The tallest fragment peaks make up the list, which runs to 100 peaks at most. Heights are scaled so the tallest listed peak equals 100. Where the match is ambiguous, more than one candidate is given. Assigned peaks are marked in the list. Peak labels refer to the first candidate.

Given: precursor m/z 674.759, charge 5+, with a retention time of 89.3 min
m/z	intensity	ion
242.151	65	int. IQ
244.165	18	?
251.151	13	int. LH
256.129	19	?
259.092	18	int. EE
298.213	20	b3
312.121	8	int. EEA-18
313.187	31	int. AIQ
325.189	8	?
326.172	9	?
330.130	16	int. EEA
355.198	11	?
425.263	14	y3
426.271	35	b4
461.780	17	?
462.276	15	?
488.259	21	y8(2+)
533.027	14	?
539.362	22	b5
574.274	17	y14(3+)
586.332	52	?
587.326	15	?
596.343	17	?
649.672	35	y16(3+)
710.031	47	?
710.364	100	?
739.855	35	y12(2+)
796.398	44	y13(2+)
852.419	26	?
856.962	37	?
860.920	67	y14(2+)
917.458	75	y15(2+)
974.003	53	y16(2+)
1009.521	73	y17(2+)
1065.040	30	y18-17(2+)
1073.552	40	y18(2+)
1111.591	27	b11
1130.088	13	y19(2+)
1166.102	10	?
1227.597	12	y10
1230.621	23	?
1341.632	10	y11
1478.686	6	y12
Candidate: ALIQLGSVEEAIQALIELHNHDLGENHHLR
Reliability: 99%
Also possible: none
Modified residues: none | Chemical formula: C147H237N45O46 | Monoisotopic mass: 3368.7589 Da | Intensity explained: 65% | Protein match: Polypyrimidine tract-binding protein 3 (Ptbp3, Q8BHD7) | Protein positions: 486-515 | Peptide ends: one end was not made by the enzyme

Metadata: Sample from Mus musculus. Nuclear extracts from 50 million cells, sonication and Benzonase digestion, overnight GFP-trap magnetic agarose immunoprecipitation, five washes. Experimental condition: material: nuclear extract; extract: GFP-trap immunoprecipitate. Protein cleavage by trypsin. Instrument and fragmentation method: Q Exactive HF-X, HCD.